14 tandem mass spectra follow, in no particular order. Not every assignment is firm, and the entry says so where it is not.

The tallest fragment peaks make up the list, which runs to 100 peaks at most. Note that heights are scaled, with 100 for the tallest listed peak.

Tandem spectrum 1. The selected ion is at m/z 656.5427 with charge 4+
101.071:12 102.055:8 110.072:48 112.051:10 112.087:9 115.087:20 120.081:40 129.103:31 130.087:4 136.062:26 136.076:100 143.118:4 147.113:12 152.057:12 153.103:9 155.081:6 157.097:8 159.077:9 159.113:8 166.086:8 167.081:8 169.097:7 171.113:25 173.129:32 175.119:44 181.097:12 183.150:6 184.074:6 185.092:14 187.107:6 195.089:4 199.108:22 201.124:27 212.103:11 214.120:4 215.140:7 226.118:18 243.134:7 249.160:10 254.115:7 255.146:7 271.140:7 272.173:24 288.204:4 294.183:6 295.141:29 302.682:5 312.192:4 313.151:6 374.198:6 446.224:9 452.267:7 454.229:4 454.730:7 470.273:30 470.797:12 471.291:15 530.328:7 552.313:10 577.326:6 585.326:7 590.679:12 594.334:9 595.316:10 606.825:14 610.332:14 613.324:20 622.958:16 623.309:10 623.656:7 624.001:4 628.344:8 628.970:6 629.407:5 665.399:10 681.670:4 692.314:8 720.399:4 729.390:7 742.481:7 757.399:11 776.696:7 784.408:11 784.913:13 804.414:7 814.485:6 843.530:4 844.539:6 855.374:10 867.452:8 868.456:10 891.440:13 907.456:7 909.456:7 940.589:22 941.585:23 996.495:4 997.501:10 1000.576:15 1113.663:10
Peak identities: 175.119 (y1 +R), 272.173 (y2 +P), 470.273 (y4 +PT), 199.108 (b2 +TP), 313.151 (b3 +N), 255.146 (y2-NH3), 452.267 (y4-H2O), 610.332 (y6-H3PO4), 374.198 (y7-H3PO4 2+), 804.414 (y8-H3PO4), 891.440 (y9-H3PO4), 446.224 (y9-H3PO4 2+), 181.097 (b2-H2O), 295.141 (b3-H2O), 171.113 (a2), 110.072 (imm(H)), 112.087 (imm(R-NH3)), 136.076 (imm(Y))
Matches:
1) TPNGDTRPMSPMSYVSGHGT[Phospho]PTPR, probability 0.75
2) TPNGDTRPMS[Phospho]PMSYVSGHGTPTPR, probability 0.05
3) TPNGDTRPMSPMSYVS[Phospho]GHGTPTPR, probability 0.05

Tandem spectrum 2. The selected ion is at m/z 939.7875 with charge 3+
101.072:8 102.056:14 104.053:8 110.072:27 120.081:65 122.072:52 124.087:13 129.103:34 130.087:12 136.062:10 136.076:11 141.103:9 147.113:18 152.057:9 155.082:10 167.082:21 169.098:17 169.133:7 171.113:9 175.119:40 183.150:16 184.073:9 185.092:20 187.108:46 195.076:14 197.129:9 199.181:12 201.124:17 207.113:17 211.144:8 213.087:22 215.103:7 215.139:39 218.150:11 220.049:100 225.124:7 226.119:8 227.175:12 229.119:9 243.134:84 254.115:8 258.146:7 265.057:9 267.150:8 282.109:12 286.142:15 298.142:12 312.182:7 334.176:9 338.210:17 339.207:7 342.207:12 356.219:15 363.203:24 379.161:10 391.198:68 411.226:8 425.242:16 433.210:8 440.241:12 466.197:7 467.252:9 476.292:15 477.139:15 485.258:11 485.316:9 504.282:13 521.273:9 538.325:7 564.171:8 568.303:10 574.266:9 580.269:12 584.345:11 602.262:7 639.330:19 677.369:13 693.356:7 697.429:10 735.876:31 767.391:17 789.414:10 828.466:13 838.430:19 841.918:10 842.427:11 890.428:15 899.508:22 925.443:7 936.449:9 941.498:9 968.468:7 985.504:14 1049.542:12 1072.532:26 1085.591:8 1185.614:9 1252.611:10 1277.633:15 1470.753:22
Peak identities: 175.119 (y1 +R), 312.182 (y2 +H), 440.241 (y3 +Q), 568.303 (y4 +Q), 639.330 (y5 +A), 767.391 (y6 +Q), 838.430 (y7 +A), 985.504 (y8 +F), 1072.532 (y9 +S), 1185.614 (y10 +L), 1470.753 (y13 +PST), 735.876 (y13 2+), 841.918 (y15 2+ +PD), 243.134 (b2 +EL), 356.219 (b3 +L), 485.258 (b4 +E), 968.468 (y8-NH3), 925.443 (y17-NH3 2+), 225.124 (b2-H2O), 338.210 (b3-H2O), 467.252 (b4-H2O), 102.056 (a1), 215.139 (a2), 286.142 (PST internal), 101.072 (imm(Q)), 110.072 (imm(H)), 120.081 (imm(F)), 842.427 (y15 2+ isotope)
Matches:
1) ELLEVSIS[Phospho]PSPDPSTLSFAQAQQHR, probability 0.50
2) ELLEVSISPS[Phospho]PDPSTLSFAQAQQHR, probability 0.40
3) ELLEVS[Phospho]ISPSPDPSTLSFAQAQQHR, probability 0.10

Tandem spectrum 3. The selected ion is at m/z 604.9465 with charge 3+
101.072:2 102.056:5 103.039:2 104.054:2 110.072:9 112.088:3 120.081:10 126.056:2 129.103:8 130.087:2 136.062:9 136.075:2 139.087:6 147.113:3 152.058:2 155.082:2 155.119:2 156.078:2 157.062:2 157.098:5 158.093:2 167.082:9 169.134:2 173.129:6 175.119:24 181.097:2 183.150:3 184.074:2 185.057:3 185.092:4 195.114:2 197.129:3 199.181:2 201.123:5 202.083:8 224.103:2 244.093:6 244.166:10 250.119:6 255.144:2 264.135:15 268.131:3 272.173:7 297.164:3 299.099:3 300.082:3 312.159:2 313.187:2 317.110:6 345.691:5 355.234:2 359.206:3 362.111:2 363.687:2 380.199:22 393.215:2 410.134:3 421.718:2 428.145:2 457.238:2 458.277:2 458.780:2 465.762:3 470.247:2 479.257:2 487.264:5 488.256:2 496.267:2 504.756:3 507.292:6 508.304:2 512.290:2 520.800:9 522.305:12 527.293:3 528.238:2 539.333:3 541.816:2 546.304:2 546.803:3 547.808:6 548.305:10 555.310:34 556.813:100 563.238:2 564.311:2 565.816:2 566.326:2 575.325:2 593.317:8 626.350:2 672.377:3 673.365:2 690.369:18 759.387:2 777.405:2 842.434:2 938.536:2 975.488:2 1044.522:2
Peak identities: 175.119 (y1 +R), 272.173 (y2 +P), 359.206 (y3 +S), 496.267 (y4 +H), 593.317 (y5 +P), 297.164 (y5 2+), 690.369 (y6 +P), 345.691 (y6 2+), 777.405 (y7 +S), 488.256 (y9 2+ +PT), 202.083 (b2 +SN), 317.110 (b3 +D), 158.093 (y1-NH3), 255.144 (y2-NH3), 759.387 (y7-H2O), 380.199 (y7-H2O 2+), 479.257 (y9-H2O 2+), 1044.522 (y10-H3PO4), 563.238 (y10-NH3 2+), 184.074 (b2-H2O), 185.057 (b2-NH3), 299.099 (b3-H2O), 300.082 (b3-NH3), 428.145 (b4-NH3), 355.234 (QLL internal), 101.072 (imm(Q)), 110.072 (imm(H)), 112.088 (imm(R-NH3))
Matches:
1) SNDQLLS[Phospho]PTSPPHSPR, probability 0.60
2) SNDQLLSPTS[Phospho]PPHSPR, probability 0.35

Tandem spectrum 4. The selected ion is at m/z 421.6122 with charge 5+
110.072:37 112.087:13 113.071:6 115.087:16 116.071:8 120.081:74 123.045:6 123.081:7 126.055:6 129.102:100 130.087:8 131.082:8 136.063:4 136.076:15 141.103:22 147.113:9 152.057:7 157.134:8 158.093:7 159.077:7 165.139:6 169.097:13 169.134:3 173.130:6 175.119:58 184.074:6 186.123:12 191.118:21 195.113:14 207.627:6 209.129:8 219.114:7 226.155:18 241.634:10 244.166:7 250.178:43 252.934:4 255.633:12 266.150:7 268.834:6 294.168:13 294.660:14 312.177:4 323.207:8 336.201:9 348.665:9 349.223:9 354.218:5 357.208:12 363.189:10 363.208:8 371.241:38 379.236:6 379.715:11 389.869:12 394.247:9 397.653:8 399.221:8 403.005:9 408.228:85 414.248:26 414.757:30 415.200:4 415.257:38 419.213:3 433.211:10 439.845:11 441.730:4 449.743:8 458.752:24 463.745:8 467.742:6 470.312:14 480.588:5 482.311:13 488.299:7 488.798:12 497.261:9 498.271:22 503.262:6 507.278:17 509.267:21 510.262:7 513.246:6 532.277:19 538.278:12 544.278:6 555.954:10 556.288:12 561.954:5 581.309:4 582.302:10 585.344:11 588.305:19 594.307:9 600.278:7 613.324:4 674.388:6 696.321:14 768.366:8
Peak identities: 175.119 (y1 +R), 414.248 (y4 +PAA), 207.627 (y4 2+), 336.201 (y6 2+ +TR), 379.715 (y7 2+ +S), 408.228 (y8 2+ +G), 458.752 (y9 2+ +T), 507.278 (y10 2+ +P), 226.155 (b2 +KP), 323.207 (b3 +P), 394.247 (b4 +A), 158.093 (y1-NH3), 399.221 (y8-H2O 2+), 449.743 (y9-H2O 2+), 498.271 (y10-H2O 2+), 613.324 (y12-H3PO4 2+), 209.129 (b2-NH3), 497.261 (b10-H3PO4 2+), 266.150 (PPA internal), 556.288 (PASSGR internal), 112.087 (imm(R-NH3))
Matches:
1) KPPASSGRET[Phospho]PTGSTRPAAR, probability 0.50
2) KPPAS[Phospho]SGRETPTGSTRPAAR, probability 0.35
3) KPPASS[Phospho]GRETPTGSTRPAAR, probability 0.15

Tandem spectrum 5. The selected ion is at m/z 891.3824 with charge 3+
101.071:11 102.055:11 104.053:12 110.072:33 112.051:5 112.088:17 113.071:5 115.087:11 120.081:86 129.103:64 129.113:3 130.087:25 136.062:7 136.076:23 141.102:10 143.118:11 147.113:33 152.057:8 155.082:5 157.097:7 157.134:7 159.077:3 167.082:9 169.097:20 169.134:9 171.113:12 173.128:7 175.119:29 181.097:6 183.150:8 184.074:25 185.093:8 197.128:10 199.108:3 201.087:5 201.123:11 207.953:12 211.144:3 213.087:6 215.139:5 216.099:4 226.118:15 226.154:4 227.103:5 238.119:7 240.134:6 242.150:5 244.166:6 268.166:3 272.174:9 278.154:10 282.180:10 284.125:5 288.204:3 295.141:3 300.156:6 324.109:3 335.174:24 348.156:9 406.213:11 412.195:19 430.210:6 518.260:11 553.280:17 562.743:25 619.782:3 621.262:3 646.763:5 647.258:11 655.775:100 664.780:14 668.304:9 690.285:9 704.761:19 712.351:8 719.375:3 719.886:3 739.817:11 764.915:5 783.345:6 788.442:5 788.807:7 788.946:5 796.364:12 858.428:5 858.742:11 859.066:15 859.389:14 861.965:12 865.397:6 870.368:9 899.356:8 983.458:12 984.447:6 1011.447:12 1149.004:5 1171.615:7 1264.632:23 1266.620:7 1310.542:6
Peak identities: 147.113 (y1 +K), 278.154 (y2 +M), 335.174 (y3 +G), 406.213 (y4 +A), 553.280 (y5 +F), 668.304 (y6 +D), 783.345 (y7 +D), 870.368 (y8 +S), 983.458 (y9 +L), 1264.632 (y12 +PAI), 324.109 (b2 +RS[Phospho]), 647.258 (b10 2+), 704.761 (b11 2+ +D), 788.807 (b13 2+ +PA), 129.103 (y1-H2O), 130.087 (y1-NH3), 412.195 (b4-H3PO4), 690.285 (b6-H3PO4), 562.743 (b9-H3PO4 2+), 1310.542 (b11-H3PO4), 655.775 (b11-H3PO4 2+), 739.817 (b13-H3PO4 2+), 796.364 (b14-H3PO4 2+), 1011.447 (b18-H3PO4 2+), 1149.004 (b21-H3PO4 2+), 129.113 (a1), 141.102 (PA-CO internal), 169.097 (PA internal), 173.128 (LS-CO internal), 185.093 (DP-CO internal), 201.123 (LS internal), 213.087 (DP internal), 282.180 (PAI internal), 284.125 (ADP internal), 104.053 (imm(M)), 112.088 (imm(R-NH3)), 120.081 (imm(F)), 136.076 (imm(Y))
Matches:
1) RS[Phospho]ADYDRYDADPAILSDDFAGMK, probability 0.99
Molecular formula: C111H167N30O43PS; Precursor error: -0.3 ppm; Cleavages seen: 13 of 22

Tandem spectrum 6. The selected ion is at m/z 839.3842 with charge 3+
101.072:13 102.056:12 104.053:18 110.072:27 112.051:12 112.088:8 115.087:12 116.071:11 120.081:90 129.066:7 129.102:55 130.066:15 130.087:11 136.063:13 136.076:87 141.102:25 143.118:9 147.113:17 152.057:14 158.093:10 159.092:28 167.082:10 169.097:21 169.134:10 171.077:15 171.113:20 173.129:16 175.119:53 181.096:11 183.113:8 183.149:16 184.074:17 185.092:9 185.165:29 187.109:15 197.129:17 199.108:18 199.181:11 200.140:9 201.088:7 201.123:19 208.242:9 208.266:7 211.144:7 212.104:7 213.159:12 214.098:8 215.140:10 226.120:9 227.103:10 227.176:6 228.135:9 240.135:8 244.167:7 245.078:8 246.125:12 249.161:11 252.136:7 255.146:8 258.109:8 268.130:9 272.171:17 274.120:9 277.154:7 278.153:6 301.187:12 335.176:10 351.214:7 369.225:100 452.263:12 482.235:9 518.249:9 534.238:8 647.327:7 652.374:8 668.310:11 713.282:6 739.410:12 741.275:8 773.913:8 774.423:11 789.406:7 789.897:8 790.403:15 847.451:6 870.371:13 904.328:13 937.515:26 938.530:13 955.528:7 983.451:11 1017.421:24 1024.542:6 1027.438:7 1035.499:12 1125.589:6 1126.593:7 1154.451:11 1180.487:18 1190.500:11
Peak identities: 175.119 (y1 +R), 272.171 (y2 +P), 369.225 (y3 +P), 1035.499 (y9), 518.249 (y9 2+), 741.275 (b6), 904.328 (b7 +Y), 1017.421 (b8 +L), 1180.487 (b9 +Y), 158.093 (y1-NH3), 255.146 (y2-NH3), 351.214 (y3-H2O), 452.263 (y4-H3PO4), 652.374 (y6-H3PO4), 739.410 (y7-H3PO4), 937.515 (y9-H3PO4), 1024.542 (y10-H3PO4), 1125.589 (y11-H3PO4), 713.282 (a6), 104.053 (imm(M)), 110.072 (imm(H)), 112.088 (imm(R-NH3)), 136.076 (imm(Y)), 159.092 (imm(W)), 1126.593 (y11-H3PO4 isotope)
Matches:
1) MNGDHWYLYITSPTSSLT[Phospho]PPR, probability 0.90
2) MNGDHWYLYITSPTSS[Phospho]LTPPR, probability 0.05
Molecular formula: C110H163N28O36PS; Precursor error: +2.6 ppm; Cleavages seen: 8 of 20

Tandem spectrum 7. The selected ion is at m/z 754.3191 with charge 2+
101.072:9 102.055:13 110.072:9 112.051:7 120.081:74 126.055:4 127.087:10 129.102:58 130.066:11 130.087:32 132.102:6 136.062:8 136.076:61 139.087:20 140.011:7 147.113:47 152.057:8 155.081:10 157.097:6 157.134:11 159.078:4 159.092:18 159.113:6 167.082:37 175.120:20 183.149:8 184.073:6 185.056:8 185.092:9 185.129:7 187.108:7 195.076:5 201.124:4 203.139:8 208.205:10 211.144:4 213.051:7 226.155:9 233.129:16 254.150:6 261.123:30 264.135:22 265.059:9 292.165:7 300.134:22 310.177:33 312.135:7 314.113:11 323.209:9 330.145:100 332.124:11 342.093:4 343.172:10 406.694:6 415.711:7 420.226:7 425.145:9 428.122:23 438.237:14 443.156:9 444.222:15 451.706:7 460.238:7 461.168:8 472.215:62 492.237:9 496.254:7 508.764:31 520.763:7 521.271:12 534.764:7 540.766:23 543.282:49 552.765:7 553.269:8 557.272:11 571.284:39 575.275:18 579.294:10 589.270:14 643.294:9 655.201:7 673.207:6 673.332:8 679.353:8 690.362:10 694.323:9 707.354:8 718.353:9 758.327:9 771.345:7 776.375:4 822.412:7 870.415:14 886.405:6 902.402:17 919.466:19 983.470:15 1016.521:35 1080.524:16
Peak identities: 147.113 (y1 +K), 310.177 (y2 +Y), 496.254 (y3 +W), 643.294 (y4 +M[Oxidation]), 758.327 (y5 +D), 886.405 (y6 +K), 983.470 (y7 +P), 492.237 (y7 2+), 1080.524 (y8 +P), 540.766 (y8 2+), 261.123 (b2 +YP), 428.122 (b3 +S[Phospho]), 129.102 (y1-H2O), 130.087 (y1-NH3), 292.165 (y2-H2O), 579.294 (y4-CH4SO), 694.323 (y5-CH4SO), 822.412 (y6-CH4SO), 919.466 (y7-CH4SO), 460.238 (y7-CH4SO 2+), 1016.521 (y8-CH4SO), 508.764 (y8-CH4SO 2+), 575.275 (y9-H3PO4 2+), 330.145 (b3-H3PO4), 233.129 (a2), 323.209 (PPK internal), 438.237 (PPKD internal), 136.076 (imm(Y)), 159.092 (imm(W))
Matches:
1) YPS[Phospho]PPKDM[Oxidation]WYK, probability 0.99
Molecular formula: C68H95N14O21PS; Precursor error: -1.2 ppm; Cleavages seen: 9 of 10

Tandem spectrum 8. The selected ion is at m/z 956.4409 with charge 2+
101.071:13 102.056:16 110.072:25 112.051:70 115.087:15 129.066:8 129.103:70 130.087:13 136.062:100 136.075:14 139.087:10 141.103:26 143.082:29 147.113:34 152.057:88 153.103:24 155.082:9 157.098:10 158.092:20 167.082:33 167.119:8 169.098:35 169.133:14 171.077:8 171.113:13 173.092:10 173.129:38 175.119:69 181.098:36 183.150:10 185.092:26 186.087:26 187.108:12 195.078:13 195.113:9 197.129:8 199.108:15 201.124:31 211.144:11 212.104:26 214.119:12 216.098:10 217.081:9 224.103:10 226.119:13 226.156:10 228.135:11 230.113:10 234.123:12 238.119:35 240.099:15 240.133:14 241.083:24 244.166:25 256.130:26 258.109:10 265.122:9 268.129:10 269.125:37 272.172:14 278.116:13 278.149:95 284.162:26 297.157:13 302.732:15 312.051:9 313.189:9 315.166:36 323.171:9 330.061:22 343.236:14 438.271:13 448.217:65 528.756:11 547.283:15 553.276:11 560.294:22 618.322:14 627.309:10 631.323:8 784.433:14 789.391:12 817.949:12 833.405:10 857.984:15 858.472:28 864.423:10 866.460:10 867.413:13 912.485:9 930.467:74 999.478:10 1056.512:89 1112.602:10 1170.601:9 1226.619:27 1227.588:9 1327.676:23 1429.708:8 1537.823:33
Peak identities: 175.119 (y1 +R), 448.217 (y4 +GSE), 547.283 (y5 +V), 618.322 (y6 +A), 833.405 (y8 +NT), 930.467 (y9 +P), 201.124 (b2 +SL), 315.166 (b3 +N), 158.092 (y1-NH3), 999.478 (y10-H3PO4), 1056.512 (y11-H3PO4), 528.756 (y11-H3PO4 2+), 1226.619 (y13-H3PO4), 1327.676 (y14-H3PO4), 297.157 (b3-H2O), 627.309 (b7-H2O), 173.129 (a2), 228.135 (GIG internal), 102.056 (imm(E))
Matches:
1) SLNATTGIGS[Phospho]PNTAVGSER, probability 0.99
Molecular formula: C74H127N24O33P; Precursor error: -3.3 ppm; Cleavages seen: 8 of 18

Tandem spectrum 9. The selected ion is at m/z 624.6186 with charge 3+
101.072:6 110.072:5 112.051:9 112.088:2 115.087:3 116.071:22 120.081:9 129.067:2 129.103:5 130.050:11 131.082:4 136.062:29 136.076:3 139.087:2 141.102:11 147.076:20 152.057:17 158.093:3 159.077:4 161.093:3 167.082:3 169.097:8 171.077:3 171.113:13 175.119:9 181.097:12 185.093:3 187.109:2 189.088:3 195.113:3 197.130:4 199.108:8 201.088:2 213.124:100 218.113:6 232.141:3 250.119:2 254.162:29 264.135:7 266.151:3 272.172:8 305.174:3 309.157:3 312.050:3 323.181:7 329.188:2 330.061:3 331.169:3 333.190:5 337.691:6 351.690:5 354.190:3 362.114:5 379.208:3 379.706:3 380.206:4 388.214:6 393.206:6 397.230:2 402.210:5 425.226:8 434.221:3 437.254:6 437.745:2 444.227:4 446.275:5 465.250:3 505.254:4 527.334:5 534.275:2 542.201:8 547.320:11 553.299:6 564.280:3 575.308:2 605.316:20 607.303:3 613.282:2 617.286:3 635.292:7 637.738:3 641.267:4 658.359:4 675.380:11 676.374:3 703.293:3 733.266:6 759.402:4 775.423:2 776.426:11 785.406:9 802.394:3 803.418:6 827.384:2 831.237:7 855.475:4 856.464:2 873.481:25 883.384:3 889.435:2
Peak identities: 175.119 (y1 +R), 232.141 (y2 +G), 333.190 (y3 +T), 446.275 (y4 +L), 547.320 (y5 +T), 675.380 (y6 +Q), 776.426 (y7 +T), 873.481 (y8 +P), 129.067 (b2 +AG), 158.093 (y1-NH3), 658.359 (y6-NH3), 329.188 (y6-H2O 2+), 759.402 (y7-NH3), 379.706 (y7-H2O 2+), 380.206 (y7-NH3 2+), 855.475 (y8-H2O), 856.464 (y8-NH3), 354.190 (b4-H3PO4), 425.226 (b5-H3PO4), 703.293 (b7-H3PO4), 101.072 (a2), 112.088 (imm(R-NH3))
Matches:
1) AGS[Phospho]RAPT[Phospho]PTPTQTLTGR, probability 0.75
2) AGS[Phospho]RAPTPT[Phospho]PTQTLTGR, probability 0.20

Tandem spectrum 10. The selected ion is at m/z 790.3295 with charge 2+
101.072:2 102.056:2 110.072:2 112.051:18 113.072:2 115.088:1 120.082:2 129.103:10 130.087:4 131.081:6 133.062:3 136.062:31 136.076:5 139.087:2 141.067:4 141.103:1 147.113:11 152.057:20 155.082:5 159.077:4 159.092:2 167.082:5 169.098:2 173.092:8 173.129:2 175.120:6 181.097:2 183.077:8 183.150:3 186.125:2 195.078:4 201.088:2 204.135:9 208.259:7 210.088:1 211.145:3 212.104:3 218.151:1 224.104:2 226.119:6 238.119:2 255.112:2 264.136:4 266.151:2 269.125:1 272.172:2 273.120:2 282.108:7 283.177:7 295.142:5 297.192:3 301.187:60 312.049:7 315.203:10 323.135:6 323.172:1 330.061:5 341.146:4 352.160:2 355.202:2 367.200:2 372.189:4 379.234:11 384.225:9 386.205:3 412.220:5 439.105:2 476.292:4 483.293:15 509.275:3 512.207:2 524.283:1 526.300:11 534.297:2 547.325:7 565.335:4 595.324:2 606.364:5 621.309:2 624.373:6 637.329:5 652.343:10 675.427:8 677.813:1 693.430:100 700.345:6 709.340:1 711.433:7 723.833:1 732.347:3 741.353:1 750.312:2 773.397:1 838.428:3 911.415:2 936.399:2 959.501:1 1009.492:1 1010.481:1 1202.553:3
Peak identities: 147.113 (y1 +K), 204.135 (y2 +G), 301.187 (y3 +P), 526.300 (y5 +PQ), 750.312 (y7 +GS[Phospho]), 936.399 (y8 +W), 201.088 (b2 +EA), 129.103 (y1-H2O), 130.087 (y1-NH3), 186.125 (y2-H2O), 283.177 (y3-H2O), 412.220 (y4-NH3), 509.275 (y5-NH3), 595.324 (y6-H3PO4), 652.343 (y7-H3PO4), 838.428 (y8-H3PO4), 1009.492 (y10-H3PO4), 183.077 (b2-H2O), 341.146 (b4-H2O), 512.207 (b6-H2O), 102.056 (a1), 173.092 (a2), 273.120 (GTN internal), 323.172 (PQP internal), 101.072 (imm(Q)), 159.092 (imm(W))
Matches:
1) EAGTNGNWGS[Phospho]PQPGK, probability 0.99
Molecular formula: C63H95N20O26P; Precursor error: -1.2 ppm; Cleavages seen: 7 of 14

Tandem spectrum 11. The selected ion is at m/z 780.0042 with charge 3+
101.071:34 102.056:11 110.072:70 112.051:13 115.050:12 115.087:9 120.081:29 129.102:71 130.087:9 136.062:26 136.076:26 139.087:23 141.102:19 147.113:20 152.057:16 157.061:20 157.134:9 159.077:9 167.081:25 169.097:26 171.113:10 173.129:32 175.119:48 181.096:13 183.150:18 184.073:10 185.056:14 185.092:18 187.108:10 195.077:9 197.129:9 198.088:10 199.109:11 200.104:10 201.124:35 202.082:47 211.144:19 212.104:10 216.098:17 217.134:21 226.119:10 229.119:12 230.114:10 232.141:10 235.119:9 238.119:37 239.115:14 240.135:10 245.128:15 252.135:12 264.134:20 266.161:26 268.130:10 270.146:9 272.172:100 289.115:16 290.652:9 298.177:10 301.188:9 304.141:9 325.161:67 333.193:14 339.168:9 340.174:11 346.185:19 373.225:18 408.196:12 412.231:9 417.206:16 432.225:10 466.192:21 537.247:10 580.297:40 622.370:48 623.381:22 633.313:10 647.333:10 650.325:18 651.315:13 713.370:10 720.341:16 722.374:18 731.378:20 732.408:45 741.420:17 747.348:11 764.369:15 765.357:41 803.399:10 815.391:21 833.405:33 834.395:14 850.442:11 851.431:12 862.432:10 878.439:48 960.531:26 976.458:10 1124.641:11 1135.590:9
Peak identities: 175.119 (y1 +R), 232.141 (y2 +G), 346.185 (y3 +N), 580.297 (y5 +PH), 290.652 (y5 2+), 466.192 (y8 2+ +PSS[Phospho]), 229.119 (b2 +LD), 651.315 (b6), 765.357 (b7 +N), 878.439 (b8 +L), 325.161 (y6-H3PO4 2+), 833.405 (y8-H3PO4), 417.206 (y8-H3PO4 2+), 201.124 (a2), 850.442 (a8), 747.348 (parent-H3PO4 3+), 110.072 (imm(H))
Matches:
1) LDLDGHNLPPS[Phospho]PAPSS[Phospho]PHNGR, probability 0.75
2) LDLDGHNLPPS[Phospho]PAPS[Phospho]SPHNGR, probability 0.25

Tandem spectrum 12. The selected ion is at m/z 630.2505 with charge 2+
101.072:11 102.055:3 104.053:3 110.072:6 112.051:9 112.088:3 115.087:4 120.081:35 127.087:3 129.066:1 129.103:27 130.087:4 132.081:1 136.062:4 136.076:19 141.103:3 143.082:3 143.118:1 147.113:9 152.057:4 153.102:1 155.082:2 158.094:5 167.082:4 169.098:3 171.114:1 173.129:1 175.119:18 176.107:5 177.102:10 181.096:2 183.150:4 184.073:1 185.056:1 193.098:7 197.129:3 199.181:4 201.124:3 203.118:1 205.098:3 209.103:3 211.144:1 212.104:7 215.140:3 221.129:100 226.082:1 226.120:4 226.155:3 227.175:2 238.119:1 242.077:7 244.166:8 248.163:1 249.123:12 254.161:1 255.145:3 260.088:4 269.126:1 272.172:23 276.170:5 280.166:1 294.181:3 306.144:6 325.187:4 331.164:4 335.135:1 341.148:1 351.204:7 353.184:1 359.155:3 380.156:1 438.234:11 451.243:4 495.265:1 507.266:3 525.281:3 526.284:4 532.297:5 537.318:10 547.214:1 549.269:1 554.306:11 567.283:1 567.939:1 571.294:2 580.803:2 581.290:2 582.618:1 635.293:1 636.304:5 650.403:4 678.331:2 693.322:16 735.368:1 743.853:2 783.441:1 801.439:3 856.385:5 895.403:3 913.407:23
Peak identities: 147.113 (y1 +K), 294.181 (y2 +F), 351.204 (y3 +G), 438.234 (y4 +S), 567.283 (y5 +E), 249.123 (b2 +TF), 306.144 (b3 +G), 129.103 (y1-H2O), 130.087 (y1-NH3), 276.170 (y2-H2O), 549.269 (y5-H2O), 636.304 (y6-H3PO4), 693.322 (y7-H3PO4), 856.385 (y8-H3PO4), 913.407 (y9-H3PO4), 221.129 (a2), 177.102 (FG-CO internal), 205.098 (FG internal), 102.055 (imm(E)), 120.081 (imm(F)), 136.076 (imm(Y))
Matches:
1) TFGYGS[Phospho]ESGFK, probability 0.98
Molecular formula: C54H75N12O21P; Precursor error: -3.4 ppm; Cleavages seen: 7 of 10

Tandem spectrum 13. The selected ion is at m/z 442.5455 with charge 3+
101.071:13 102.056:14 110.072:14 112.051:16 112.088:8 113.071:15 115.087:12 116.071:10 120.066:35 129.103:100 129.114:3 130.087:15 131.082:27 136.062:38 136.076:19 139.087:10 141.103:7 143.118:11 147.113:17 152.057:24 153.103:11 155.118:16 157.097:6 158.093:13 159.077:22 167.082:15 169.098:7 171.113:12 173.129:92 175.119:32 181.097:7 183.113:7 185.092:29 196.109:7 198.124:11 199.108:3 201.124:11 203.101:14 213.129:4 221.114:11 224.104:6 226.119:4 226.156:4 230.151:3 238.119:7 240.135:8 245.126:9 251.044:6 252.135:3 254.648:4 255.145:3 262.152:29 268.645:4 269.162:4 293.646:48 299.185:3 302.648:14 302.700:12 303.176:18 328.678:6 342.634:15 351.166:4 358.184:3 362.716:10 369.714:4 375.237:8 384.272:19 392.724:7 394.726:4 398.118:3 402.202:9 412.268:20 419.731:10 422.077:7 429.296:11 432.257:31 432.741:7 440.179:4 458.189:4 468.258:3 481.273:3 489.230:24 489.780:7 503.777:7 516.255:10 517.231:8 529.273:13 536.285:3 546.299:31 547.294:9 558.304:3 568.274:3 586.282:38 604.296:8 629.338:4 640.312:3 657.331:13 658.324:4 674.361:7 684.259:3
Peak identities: 175.119 (y1 +R), 262.152 (y2 +S), 375.237 (y3 +L), 432.257 (y4 +G), 546.299 (y5 +N), 674.361 (y6 +Q), 159.077 (b2 +GT), 158.093 (y1-NH3), 245.126 (y2-NH3), 529.273 (y5-NH3), 657.331 (y6-NH3), 328.678 (y6-H2O 2+), 269.162 (b3-H2O), 131.082 (a2), 101.071 (imm(Q)), 112.088 (imm(R-NH3)), 129.114 (imm(R))
Matches:
1) GTKS[Phospho]PTQNGLSR, probability 0.80
2) GTKSPT[Phospho]QNGLSR, probability 0.15

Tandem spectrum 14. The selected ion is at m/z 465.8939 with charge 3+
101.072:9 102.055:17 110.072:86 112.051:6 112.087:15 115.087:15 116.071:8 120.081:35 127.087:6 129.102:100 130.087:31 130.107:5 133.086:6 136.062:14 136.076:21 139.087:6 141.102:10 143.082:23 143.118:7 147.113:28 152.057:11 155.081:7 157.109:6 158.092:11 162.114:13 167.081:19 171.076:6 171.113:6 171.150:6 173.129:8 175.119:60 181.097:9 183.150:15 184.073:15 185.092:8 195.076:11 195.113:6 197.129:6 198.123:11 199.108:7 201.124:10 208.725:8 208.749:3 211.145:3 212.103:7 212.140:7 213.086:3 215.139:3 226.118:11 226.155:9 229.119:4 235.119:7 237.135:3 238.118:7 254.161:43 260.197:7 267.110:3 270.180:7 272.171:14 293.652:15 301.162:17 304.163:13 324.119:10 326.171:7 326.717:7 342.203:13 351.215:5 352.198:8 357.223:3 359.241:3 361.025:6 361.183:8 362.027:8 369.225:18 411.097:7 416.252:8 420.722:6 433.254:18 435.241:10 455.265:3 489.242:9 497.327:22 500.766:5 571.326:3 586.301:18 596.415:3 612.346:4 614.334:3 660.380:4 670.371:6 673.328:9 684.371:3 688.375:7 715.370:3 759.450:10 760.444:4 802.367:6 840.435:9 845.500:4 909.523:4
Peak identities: 147.113 (y1 +K), 260.197 (y2 +L), 684.371 (y6), 129.102 (y1-H2O), 130.087 (y1-NH3), 201.124 (y4-NH3 2+), 198.123 (b2-H3PO4), 614.334 (b6-H3PO4), 102.055 (imm(E)), 110.072 (imm(H)), 120.081 (imm(F)), 130.107 (y1-H2O isotope)
Matches:
1) KS[Phospho]PTFAHEASLK, probability 0.70
2) KSPT[Phospho]FAHEASLK, probability 0.15

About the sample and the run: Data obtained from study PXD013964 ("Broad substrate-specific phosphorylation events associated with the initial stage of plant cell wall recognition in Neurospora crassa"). organism=Neurospora crassa. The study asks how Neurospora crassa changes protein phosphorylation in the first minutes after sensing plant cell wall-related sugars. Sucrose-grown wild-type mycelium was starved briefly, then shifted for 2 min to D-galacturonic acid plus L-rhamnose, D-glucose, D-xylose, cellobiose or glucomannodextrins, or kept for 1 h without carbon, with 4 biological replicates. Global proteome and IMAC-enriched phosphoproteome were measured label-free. Enzymatic digestion was performed using trypsin. MS/MS acquired on Q Exactive.